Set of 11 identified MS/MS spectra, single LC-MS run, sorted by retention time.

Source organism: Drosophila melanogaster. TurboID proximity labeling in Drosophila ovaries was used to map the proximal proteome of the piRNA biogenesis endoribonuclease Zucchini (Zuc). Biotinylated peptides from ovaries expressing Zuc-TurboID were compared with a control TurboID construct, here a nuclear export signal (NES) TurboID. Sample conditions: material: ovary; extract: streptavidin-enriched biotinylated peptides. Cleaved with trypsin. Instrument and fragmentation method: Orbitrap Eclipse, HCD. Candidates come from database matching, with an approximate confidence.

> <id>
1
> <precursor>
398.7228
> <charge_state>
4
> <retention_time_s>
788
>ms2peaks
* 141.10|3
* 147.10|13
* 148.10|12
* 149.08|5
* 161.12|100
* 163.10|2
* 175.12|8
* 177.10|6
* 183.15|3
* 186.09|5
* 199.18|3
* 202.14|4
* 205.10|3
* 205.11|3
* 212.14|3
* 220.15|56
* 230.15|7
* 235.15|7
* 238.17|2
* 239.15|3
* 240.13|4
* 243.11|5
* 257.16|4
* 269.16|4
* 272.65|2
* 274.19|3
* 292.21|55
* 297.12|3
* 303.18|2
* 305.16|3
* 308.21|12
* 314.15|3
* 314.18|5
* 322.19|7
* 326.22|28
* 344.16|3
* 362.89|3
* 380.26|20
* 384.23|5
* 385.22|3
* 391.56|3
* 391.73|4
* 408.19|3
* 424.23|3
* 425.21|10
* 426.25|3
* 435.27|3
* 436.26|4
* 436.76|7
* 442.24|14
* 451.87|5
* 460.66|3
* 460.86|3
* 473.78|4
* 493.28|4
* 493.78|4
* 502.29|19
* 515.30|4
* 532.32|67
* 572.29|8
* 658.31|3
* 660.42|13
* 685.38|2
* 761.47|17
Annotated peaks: 175.12 is y1; 239.15 is b2-H2O; 240.13 is b2-NH3; 243.11 is internal GGQ; 257.16 is b2; 305.16 is y2-NH3; 314.15 is internal QQG; 322.19 is y2; 344.16 is internal GGQT; 385.22 is b3; 425.21 is b4-NH3; 435.27 is y3; 436.26 is y7-H2O++; 436.76 is y7-NH3++; 442.24 is b4; 473.78 is y8++; 493.28 is y9-H2O++; 493.78 is y9-NH3++; 502.29 is y9++; 515.30 is y4-NH3; 532.32 is y4; 660.42 is y5; 761.47 is y6
Peptide candidates:
* KQQGFGGQTKPIFR | 0.99
PTMs: none
Chemical formula: C72H114N22O19
Theoretical neutral mass: 1590.8631 Da
Error: -0.6 ppm
Explained intensity: 34%

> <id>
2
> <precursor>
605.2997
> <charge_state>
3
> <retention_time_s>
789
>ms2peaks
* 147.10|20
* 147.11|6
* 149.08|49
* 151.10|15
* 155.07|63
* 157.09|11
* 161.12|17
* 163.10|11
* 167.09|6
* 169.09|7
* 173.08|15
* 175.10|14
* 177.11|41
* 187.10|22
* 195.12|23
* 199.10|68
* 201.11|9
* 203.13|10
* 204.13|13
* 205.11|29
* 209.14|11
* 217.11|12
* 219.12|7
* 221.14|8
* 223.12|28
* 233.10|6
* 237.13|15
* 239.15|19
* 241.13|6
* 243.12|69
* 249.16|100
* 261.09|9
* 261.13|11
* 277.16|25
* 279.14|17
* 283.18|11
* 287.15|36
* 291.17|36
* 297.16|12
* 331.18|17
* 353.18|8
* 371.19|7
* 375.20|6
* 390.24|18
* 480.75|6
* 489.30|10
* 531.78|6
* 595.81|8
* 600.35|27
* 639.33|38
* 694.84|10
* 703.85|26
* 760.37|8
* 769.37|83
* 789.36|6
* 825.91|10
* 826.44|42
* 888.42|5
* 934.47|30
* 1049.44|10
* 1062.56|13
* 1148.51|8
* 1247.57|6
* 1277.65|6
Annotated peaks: 147.11 is y1; 204.13 is y2; 249.16 is a2; 277.16 is b2; 291.17 is y3; 390.24 is y4; 489.30 is y5; 531.78 is y10++; 595.81 is y12++; 639.33 is y13++; 694.84 is y14-H2O++; 703.85 is y14++; 760.37 is y15-H2O++; 769.37 is y15++; 825.91 is y16++; 934.47 is y9; 1062.56 is y10; 1277.65 is y13
Peptide candidates:
* YIMESGAKGC[+57.0215]EVVVSGK | 0.99
PTMs: carbamidomethylation on C10
Chemical formula: C77H128N20O26S2
Theoretical neutral mass: 1812.8750 Da
Error: +1.2 ppm
Explained intensity: 34%

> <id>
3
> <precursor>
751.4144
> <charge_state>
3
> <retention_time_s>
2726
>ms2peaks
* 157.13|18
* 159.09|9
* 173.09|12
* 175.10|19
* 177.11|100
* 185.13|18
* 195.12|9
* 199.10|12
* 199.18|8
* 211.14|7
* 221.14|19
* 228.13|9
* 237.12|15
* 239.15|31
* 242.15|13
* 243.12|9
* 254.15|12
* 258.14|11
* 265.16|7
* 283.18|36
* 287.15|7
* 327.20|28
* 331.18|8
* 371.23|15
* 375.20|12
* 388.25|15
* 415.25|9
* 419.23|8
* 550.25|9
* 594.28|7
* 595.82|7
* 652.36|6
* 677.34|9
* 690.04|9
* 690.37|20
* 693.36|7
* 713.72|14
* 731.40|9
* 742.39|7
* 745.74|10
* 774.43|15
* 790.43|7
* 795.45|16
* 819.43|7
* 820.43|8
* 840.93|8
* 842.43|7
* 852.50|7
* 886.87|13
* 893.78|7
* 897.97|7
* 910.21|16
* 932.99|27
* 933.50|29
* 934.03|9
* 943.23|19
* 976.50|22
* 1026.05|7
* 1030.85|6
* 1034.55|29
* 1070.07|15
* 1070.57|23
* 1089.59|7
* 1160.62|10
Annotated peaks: 157.13 is a2; 185.13 is b2; 254.15 is b3-H2O; 258.14 is y2-NH3; 371.23 is y3-NH3; 388.25 is y3; 550.25 is b5; 690.04 is y18+++; 690.37 is b12++; 713.72 is y19+++; 731.40 is y13++; 745.74 is precursor-NH3+++; 774.43 is y7; 795.45 is y14++; 932.99 is b17++; 1026.05 is y18-NH3++; 1034.55 is y18++; 1070.07 is y19++; 1070.57 is y19++ 13C
Peptide candidates:
* IASDYLKGRVFEVSLADLQK | 0.90
PTMs: none
Chemical formula: C102H166N26O31
Theoretical neutral mass: 2251.2212 Da
Error: +0.1 ppm
Explained intensity: 32%
Source protein: Small ribosomal subunit protein eS1 (RpS3A, P55830)
Residues: 57-76
Likely also present: VNQAIWLLC[+57.0215]TGAR/2 at m/z 751.40, with 677.34 is y6; 790.43 is y7; 976.50 is y8; 1089.59 is y9; 1160.62 is y10

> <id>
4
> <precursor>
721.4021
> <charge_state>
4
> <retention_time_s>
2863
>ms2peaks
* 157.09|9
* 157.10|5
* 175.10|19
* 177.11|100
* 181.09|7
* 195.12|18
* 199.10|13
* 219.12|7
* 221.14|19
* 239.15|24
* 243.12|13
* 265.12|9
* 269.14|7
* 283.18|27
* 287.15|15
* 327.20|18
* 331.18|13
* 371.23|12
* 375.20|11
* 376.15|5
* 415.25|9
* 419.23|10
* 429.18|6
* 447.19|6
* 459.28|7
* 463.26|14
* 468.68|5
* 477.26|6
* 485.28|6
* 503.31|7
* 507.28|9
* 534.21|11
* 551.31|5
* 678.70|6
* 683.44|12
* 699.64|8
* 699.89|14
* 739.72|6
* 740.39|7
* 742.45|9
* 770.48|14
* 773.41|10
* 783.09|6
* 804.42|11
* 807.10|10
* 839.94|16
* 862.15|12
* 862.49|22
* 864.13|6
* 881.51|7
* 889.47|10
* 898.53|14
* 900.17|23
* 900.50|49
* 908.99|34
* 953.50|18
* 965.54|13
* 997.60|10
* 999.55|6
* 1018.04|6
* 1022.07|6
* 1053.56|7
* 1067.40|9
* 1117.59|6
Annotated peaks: 157.10 is a2; 477.26 is b9++; 485.28 is y4; 699.64 is y25++++; 699.89 is y25++++ 13C; 773.41 is y6; 862.15 is y23+++; 862.49 is y23+++ 13C; 900.17 is y24+++; 900.50 is y24+++ 13C; 908.99 is y16++; 965.54 is y17++; 1022.07 is y18++
Peptide candidates:
* SPNGTIRNILGGTVFREAIIC[+57.0215]KNVPR | 0.90
PTMs: carbamidomethylation on C21
Chemical formula: C125H212N40O36S
Theoretical neutral mass: 2881.5709 Da
Error: +2.9 ppm
Explained intensity: 25%

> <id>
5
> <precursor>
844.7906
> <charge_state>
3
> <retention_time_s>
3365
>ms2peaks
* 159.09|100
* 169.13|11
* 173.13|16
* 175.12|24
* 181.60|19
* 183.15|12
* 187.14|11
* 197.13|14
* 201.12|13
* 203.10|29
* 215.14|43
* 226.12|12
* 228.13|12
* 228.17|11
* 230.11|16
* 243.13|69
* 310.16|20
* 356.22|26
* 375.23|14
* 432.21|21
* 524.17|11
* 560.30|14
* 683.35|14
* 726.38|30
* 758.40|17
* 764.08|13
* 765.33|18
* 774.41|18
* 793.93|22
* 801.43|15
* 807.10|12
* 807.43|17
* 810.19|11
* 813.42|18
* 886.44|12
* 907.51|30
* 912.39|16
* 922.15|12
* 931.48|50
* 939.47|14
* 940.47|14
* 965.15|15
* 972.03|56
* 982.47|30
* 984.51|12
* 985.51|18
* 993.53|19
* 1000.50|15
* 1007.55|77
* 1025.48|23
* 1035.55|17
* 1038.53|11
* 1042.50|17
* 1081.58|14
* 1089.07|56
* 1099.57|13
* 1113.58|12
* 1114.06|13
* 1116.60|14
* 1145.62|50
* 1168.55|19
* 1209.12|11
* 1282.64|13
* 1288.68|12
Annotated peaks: 175.12 is y1; 215.14 is a2; 243.13 is b2; 356.22 is b3; 375.23 is y3; 726.38 is y20+++; 758.40 is y14++; 764.08 is y21+++; 774.41 is y7; 793.93 is y15++; 907.51 is y17++; 972.03 is y18++; 1007.55 is y19++; 1089.07 is y20++; 1145.62 is y21++; 1288.68 is y12
Peptide candidates:
* IELYAEKVAARGLC[+57.0215]AIAQAESLR | 0.99
PTMs: carbamidomethylation on C14
Chemical formula: C110H186N32O34S
Theoretical neutral mass: 2531.3530 Da
Error: -1.2 ppm
Explained intensity: 40%

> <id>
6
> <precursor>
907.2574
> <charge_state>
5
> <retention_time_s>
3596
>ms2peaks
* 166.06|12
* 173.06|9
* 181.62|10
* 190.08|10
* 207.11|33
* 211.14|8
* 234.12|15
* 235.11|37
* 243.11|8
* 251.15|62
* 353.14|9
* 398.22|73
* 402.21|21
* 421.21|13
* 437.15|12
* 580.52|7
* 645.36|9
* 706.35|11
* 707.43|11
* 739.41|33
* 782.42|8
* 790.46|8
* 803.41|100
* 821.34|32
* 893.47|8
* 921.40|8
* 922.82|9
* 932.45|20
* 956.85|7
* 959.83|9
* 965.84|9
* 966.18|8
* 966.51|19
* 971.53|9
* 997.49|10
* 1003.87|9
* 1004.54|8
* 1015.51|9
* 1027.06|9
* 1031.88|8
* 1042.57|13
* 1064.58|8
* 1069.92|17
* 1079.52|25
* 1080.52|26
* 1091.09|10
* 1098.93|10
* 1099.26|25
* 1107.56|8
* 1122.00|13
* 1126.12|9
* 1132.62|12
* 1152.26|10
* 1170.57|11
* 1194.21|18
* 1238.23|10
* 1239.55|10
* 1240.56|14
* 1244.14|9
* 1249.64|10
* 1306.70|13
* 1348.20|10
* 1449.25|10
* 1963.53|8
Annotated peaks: 251.15 is b2; 398.22 is b3; 402.21 is y7++; 437.15 is internal C[+57.0215]FE; 645.36 is internal PLVTYA; 706.35 is y6; 707.43 is b6; 739.41 is y7-CH4SO; 790.46 is b7-H2O; 803.41 is y7; 932.45 is y8; 971.53 is b8; 1042.57 is b9; 1079.52 is y9; 1080.52 is y9 13C; 1239.55 is y10; 1240.56 is y10 13C
Peptide candidates:
* IHFPLVTYAPVISAEKAYHEQLSVAEITNAC[+57.0215]FEPANQM[+15.9949]VK | 0.90
PTMs: carbamidomethylation on C31 and oxidation on M38
Chemical formula: C205H315N51O61S2
Theoretical neutral mass: 4531.2556 Da
Error: -1.1 ppm
Explained intensity: 45%

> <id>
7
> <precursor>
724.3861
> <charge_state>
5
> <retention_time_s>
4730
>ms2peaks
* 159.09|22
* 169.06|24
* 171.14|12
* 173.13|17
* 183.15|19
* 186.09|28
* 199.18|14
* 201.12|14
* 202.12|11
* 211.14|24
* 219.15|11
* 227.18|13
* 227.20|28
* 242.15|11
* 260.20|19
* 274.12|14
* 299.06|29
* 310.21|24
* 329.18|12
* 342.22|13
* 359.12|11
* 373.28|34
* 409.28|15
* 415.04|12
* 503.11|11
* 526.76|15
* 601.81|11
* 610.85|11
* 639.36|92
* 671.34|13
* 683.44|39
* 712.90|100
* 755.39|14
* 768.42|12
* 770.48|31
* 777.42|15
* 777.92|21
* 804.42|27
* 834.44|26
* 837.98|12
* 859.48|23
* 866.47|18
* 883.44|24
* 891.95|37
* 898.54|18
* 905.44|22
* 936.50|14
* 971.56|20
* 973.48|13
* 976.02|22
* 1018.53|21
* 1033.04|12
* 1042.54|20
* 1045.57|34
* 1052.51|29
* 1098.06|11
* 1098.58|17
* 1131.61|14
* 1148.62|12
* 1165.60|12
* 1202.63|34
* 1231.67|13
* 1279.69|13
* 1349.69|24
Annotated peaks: 159.09 is immonium W; 173.13 is internal IS-CO; 199.18 is internal LI-CO; 201.12 is internal IS; 227.18 is internal LI; 242.15 is b3; 260.20 is y2; 274.12 is internal SW; 329.18 is b4; 342.22 is y6-NH3++; 359.12 is internal DNE; 373.28 is y3; 610.85 is y10++; 639.36 is y11++; 671.34 is b7; 712.90 is y12++; 768.42 is y13-H2O++; 777.42 is y13++; 777.92 is y13++ 13C; 834.44 is y14++; 883.44 is b23+++; 891.95 is y15++; 973.48 is y16++; 976.02 is b17++; 1033.04 is b18++; 1045.57 is b10
Peptide candidates:
* AGISLNDKFVKLISWYDNEFGYSNRVIDLIK | 0.90
PTMs: none
Chemical formula: C168H257N41O48
Theoretical neutral mass: 3616.8930 Da
Error: +0.3 ppm
Explained intensity: 46%

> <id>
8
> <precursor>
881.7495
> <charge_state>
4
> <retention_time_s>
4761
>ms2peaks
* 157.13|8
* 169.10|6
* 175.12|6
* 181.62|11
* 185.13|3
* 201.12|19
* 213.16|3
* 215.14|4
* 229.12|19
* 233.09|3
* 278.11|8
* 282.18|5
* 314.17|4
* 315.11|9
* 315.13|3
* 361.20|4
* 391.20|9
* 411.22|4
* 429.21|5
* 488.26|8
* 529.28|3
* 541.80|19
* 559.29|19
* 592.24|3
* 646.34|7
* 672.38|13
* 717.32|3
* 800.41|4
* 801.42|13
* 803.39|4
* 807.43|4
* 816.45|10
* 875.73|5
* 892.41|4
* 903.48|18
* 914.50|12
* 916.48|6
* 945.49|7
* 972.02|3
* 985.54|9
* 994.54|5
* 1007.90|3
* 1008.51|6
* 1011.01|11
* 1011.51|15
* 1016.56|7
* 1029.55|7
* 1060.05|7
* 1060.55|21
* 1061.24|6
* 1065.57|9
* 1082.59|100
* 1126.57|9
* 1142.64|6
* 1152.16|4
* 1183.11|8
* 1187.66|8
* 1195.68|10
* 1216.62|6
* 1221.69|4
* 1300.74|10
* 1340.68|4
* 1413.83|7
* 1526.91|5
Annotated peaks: 157.13 is internal AL-CO; 169.10 is internal PA; 175.12 is y1; 185.13 is internal AL; 201.12 is a2; 229.12 is b2; 282.18 is internal IPA; 314.17 is internal ALE; 315.13 is internal QDA; 411.22 is internal PALE; 488.26 is y4; 541.80 is y10++; 559.29 is y5; 672.38 is y6; 801.42 is y7; 803.39 is b7; 914.50 is y8; 916.48 is b8; 985.54 is y9; 1029.55 is b9; 1065.57 is y10-NH3; 1082.59 is y10; 1142.64 is b10; 1195.68 is y11; 1221.69 is b22++
Peptide candidates:
* VEFQDALLLLSEKKISSVQSIIPALELANAQR | 0.90
PTMs: none
Chemical formula: C158H267N41O49
Theoretical neutral mass: 3522.9661 Da
Error: +0.8 ppm
Explained intensity: 54%
Source protein: Heat shock protein 60A (Hsp60A, O02649)
Residues: 233-264

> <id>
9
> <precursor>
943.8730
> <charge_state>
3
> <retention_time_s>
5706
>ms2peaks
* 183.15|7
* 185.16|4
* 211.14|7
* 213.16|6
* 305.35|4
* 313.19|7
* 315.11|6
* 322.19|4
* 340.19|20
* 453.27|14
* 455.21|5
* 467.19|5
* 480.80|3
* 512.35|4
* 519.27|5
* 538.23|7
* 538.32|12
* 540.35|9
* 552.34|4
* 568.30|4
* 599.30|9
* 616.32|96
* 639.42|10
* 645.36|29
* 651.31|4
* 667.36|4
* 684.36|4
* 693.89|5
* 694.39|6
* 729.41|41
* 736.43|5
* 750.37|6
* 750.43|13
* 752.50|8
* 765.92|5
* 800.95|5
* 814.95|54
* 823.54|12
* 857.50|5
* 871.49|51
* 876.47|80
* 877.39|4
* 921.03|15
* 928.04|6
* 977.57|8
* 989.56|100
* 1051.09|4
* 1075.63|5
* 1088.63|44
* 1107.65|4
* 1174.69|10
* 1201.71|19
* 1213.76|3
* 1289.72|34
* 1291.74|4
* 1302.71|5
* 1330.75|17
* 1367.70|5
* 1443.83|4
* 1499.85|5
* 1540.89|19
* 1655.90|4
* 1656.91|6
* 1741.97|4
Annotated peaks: 183.15 is internal PL-CO; 185.16 is internal LV-CO; 211.14 is internal PL; 213.16 is internal LV; 313.19 is internal AQL; 322.19 is internal IAH; 340.19 is internal PLE; 453.27 is internal PLEL; 455.21 is internal DPLE; 467.19 is internal HDVD; 480.80 is b9++; 512.35 is a5; 519.27 is y4; 538.32 is b10++; 540.35 is b5; 552.34 is internal PLELV; 599.30 is y5-NH3; 616.32 is y5; 639.42 is b6; 645.36 is b12++; 693.89 is b13++; 694.39 is b13++ 13C; 729.41 is y6; 750.43 is b14++; 752.50 is b7; 814.95 is b15++; 823.54 is b8; 871.49 is b16++; 876.47 is y7; 921.03 is b17++; 977.57 is b18++; 989.56 is y8; 1075.63 is b10; 1088.63 is y9; 1107.65 is b20++; 1174.69 is b11; 1201.71 is y10; 1289.72 is b12; 1330.75 is y11; 1443.83 is y12; 1499.85 is b14; 1540.89 is y13; 1655.90 is y14; 1656.91 is y14 13C; 1741.97 is b16
Peptide candidates:
* KAQLVVIAHDVDPLELVLFLPALC[+57.0215]R | 0.99
PTMs: carbamidomethylation on C24
Chemical formula: C131H217N33O34S
Theoretical neutral mass: 2828.5986 Da
Error: -0.5 ppm
Explained intensity: 90%
Source protein: Large ribosomal subunit protein eL8 (RpL7A, P46223)
Residues: 156-180

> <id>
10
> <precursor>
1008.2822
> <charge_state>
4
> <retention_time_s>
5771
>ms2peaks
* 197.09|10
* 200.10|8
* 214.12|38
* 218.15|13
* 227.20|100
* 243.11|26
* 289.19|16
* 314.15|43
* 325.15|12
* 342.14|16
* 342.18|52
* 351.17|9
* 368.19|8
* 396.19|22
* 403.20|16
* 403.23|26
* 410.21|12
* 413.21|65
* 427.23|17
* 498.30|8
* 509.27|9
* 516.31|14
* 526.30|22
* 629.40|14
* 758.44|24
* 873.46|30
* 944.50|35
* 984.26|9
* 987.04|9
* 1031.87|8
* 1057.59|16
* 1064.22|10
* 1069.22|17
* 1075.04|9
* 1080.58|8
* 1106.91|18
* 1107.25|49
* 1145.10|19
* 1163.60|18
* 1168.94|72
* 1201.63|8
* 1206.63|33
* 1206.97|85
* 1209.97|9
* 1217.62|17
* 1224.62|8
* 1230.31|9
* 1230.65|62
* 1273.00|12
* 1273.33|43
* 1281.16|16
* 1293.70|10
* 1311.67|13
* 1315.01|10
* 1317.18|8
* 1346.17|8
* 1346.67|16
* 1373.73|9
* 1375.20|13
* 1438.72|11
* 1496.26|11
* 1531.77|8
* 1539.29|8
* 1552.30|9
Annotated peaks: 197.09 is b2-NH3; 200.10 is internal QA; 214.12 is b2; 218.15 is y2; 243.11 is internal NQ; 289.19 is y3; 314.15 is internal NQA; 325.15 is b3-NH3; 342.18 is b3; 396.19 is b4-NH3; 403.23 is y4; 413.21 is b4; 427.23 is internal NQAI; 498.30 is a5; 509.27 is b5-NH3; 516.31 is y5; 526.30 is b5; 629.40 is y6; 758.44 is y7; 873.46 is y8; 944.50 is y9; 1057.59 is y10; 1069.22 is y29+++; 1106.91 is y30+++; 1107.25 is y30+++ 13C; 1168.94 is y31+++; 1206.63 is y32+++; 1206.97 is y32+++ 13C; 1209.97 is b32+++; 1217.62 is y11; 1230.31 is y33+++; 1273.00 is y34+++; 1273.33 is y34+++ 13C; 1346.67 is y12
Peptide candidates:
* VNQAIWLIC[+57.0215]TGAREAAFRNIKTVAEC[+57.0215]LADELINAAK | 0.90
PTMs: carbamidomethylation on C9 and carbamidomethylation on C26
Chemical formula: C176H289N51O53S2
Theoretical neutral mass: 4029.0928 Da
Error: +1.7 ppm
Explained intensity: 66%
Source protein: Small ribosomal subunit protein uS7B (RpS5b, Q9VFE4)
Residues: 173-208

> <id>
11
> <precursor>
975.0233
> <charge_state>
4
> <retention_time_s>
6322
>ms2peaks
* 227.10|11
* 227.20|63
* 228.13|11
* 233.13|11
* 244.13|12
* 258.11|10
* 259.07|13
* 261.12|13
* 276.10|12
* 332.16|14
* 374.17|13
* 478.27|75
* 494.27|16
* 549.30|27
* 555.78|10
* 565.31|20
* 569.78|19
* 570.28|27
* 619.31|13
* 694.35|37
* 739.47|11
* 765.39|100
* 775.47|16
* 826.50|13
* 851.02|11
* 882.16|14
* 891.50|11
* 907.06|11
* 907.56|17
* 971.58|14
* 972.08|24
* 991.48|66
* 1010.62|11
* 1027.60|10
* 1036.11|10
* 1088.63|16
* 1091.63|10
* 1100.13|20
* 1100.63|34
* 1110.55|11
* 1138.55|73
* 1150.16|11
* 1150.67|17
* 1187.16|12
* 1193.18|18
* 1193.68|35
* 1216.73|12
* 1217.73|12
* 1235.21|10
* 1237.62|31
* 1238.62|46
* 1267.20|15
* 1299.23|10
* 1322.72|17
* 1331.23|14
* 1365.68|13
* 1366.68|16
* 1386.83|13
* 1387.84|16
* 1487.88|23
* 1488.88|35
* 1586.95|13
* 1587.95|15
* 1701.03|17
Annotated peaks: 227.10 is internal PE; 228.13 is internal VQ; 233.13 is internal PY-CO; 244.13 is b3; 258.11 is internal EQ; 261.12 is internal PY; 276.10 is internal QM[+15.9949]; 332.16 is internal APY; 374.17 is internal PEF; 478.27 is y4; 494.27 is b5; 549.30 is y5; 565.31 is b6; 569.78 is b11++; 570.28 is b11++ 13C; 619.31 is b12++; 694.35 is b7; 765.39 is b8; 775.47 is y7; 907.06 is y17++; 907.56 is y17++ 13C; 971.58 is y18++; 972.08 is y18++ 13C; 991.48 is b10; 1088.63 is y10; 1100.13 is y20++; 1100.63 is y20++ 13C; 1110.55 is a11; 1138.55 is b11; 1193.18 is y22++; 1193.68 is y22++ 13C; 1216.73 is y11; 1217.73 is y11 13C; 1237.62 is b12; 1238.62 is b12 13C; 1365.68 is b13; 1366.68 is b13 13C; 1386.83 is y13; 1387.84 is y13 13C; 1487.88 is y14; 1488.88 is y14 13C; 1586.95 is y15; 1587.95 is y15 13C
Peptide candidates:
* TAAIHAEAPEFVQM[+15.9949]SVEQEILVTGIKVVDLLAPYAK | 0.99
PTMs: oxidation on M14
Chemical formula: C177H286N42O54S
Theoretical neutral mass: 3896.0645 Da
Error: -0.1 ppm
Explained intensity: 77%
Source protein: ATP synthase subunit beta, mitochondrial (ATPsynbeta, Q05825)
Residues: 140-175